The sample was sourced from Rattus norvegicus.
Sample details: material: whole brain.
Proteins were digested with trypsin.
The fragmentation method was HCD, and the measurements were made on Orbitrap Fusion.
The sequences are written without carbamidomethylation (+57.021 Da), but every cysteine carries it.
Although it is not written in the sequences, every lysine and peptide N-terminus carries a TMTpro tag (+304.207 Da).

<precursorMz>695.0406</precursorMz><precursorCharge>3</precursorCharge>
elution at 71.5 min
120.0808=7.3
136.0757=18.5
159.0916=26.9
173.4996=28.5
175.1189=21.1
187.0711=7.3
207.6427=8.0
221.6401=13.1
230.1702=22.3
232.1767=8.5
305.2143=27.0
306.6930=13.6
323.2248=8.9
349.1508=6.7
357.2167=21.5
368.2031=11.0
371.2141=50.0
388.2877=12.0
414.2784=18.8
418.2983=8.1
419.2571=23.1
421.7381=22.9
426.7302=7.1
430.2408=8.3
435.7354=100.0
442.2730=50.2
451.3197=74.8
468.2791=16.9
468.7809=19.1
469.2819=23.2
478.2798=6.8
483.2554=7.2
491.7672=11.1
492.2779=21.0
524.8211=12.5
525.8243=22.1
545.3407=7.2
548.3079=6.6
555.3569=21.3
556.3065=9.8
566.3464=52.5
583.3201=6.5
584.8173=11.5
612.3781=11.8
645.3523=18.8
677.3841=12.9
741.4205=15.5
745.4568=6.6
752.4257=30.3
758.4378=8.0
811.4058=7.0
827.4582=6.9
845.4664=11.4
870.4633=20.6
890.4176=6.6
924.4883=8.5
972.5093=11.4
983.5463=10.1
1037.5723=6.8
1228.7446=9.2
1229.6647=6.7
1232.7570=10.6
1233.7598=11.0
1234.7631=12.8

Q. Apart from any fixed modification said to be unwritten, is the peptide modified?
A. Negative.

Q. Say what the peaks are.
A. {"y(1)+ +K": 451.3197, "y(2)+ +D": 566.3464, "y(3)+ +W": 752.4257, "y(5)+ +GY": 972.5093, "b(1)+ +H": 442.2730, "b(1)++": 221.6401, "b(2)+ +L": 555.3569, "b(3)+ +G": 612.3781, "b(3)++": 306.6930, "b(4)+ +E": 741.4205, "b(4)++": 371.2141, "b(5)+ +E": 870.4633, "b(5)++": 435.7354, "b(6)+ +L": 983.5463, "b(6)++": 492.2779, "b(7)++ +Q": 556.3065, "b(8)++ +G": 584.8173, "y(3)-NH3++": 368.2031, "b(5)-H2O++": 426.7302, "a(1)+": 414.2784, "internal GE": 187.0711, "internal QGY": 349.1508, "imm. Y": 136.0757, "imm. W": 159.0916, "tag ion": 305.2143}

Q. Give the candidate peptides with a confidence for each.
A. HLGEELQGYWDK
P(correct): 0.99

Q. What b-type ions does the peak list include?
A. b1, b2, b3, b4, b5, b6, b7 and b8.

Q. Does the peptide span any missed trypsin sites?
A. No site was missed.

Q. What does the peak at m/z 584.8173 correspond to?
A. The peak at m/z 584.8173 is b(8)++: the first 8 residues (HLGEELQG), charge 2+.

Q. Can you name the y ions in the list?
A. y1, y2, y3 and y5.